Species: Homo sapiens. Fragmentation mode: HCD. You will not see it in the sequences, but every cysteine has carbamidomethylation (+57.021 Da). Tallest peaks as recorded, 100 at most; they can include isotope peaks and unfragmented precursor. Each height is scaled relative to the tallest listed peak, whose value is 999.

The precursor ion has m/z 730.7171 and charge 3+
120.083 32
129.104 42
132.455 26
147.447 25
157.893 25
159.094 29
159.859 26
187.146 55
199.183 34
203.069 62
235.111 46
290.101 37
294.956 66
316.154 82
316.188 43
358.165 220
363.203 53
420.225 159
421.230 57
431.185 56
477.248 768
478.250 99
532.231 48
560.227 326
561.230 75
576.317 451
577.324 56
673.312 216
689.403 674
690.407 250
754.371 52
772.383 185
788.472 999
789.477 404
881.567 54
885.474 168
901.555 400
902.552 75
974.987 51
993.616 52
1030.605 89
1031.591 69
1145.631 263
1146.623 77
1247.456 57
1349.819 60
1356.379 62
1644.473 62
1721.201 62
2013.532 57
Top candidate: [+43.0058]-DSDLKKSDIDEIVLVGGSTR (prob. 55%); or DSDLKK[+43.0058]SDIDEIVLVGGSTR (prob. 20%); or DSDLK[+43.0058]KSDIDEIVLVGGSTR (prob. 15%)
Protein match: Endoplasmic reticulum chaperone BiP (HSPA5, P11021)
Peaks accounted for, taking the likeliest candidate: SD internal 203.069, SDL internal 316.154, IDE internal 358.165, y3 363.203, y4 420.225, y4 iso1 421.230, SDID internal 431.185, y5 477.248, y5 iso1 478.250, y6 576.317, y6 iso1 577.324, y7 689.403, y7 iso1 690.407, y8 788.472, y8 iso1 789.477, y9 901.555, y9 iso1 902.552, y10 1030.605, y11 1145.631